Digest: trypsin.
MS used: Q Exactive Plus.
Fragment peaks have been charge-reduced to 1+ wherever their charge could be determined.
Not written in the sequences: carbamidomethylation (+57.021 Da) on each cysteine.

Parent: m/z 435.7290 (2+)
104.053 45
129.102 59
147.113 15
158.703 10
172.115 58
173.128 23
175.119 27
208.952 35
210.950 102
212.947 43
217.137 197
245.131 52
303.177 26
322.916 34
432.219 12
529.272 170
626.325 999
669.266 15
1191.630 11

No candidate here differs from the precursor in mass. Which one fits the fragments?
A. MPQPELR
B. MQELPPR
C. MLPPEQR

Chosen: C (MLPPEQR).

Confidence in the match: almost certain, 99%
Peak identities: 626.33 = y5, 217.14 = a2, 529.27 = y4, 245.13 = b2, 104.05 = Imm-M, 175.12 = y1, 303.18 = y2, 432.22 = y3